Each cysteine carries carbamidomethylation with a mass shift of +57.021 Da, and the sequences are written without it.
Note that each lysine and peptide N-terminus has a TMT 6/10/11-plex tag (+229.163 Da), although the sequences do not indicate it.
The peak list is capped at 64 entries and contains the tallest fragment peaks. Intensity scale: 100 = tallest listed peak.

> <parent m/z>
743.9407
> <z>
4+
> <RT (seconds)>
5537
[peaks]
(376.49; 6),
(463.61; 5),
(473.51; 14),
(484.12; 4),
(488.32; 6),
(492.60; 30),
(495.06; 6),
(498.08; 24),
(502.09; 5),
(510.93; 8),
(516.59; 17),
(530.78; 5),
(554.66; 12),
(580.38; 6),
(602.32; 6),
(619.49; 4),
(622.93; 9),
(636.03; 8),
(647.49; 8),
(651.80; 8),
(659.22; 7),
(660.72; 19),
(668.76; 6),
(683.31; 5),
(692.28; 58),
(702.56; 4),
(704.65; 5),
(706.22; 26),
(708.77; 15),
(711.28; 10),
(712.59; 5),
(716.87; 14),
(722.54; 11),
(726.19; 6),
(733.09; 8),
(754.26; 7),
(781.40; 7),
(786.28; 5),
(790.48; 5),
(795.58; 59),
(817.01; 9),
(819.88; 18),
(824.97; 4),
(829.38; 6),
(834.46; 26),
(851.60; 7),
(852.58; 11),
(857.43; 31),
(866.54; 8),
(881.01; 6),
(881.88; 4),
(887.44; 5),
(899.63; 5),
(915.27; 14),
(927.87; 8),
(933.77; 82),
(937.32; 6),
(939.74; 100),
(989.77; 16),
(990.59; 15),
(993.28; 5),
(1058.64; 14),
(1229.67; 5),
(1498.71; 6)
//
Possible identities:
1) TGQPMIHIYLDKETGKPK - almost certain, 99%
Theoretical neutral mass: 2971.7340 Da; Precursor error: -0.1 ppm; Explained intensity: 48%; Taxon: Homo sapiens
Fragment ions: 376.49 -> y1, 473.51 -> y2, 488.32 -> a3, 495.06 -> y5++, 498.08 -> b7++, 516.59 -> b3, 554.66 -> b8++, 622.93 -> y10+++, 636.03 -> b9++, 660.72 -> y11+++, 692.28 -> b10++, 706.22 -> y12+++, 795.58 -> y8++, 834.46 -> b16+++, 857.43 -> b6, 933.77 -> y10++, 993.28 -> b13++, 1058.64 -> y12++, 1229.67 -> y15++

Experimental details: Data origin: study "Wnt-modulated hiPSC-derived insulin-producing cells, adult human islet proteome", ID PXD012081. The analysed material came from Homo sapiens. Recorded for this sample: run type: fraction series; material: hiPSC-derived pancreatic endocrine cells and adult pancreatic islets (mixed in TMT pool); extract: basic pH reversed-phase peptide fraction. Digest: trypsin. Recorded with CID fragmentation (instrument: Orbitrap Fusion). The fragment scans are low resolution (about ±0.5 m/z).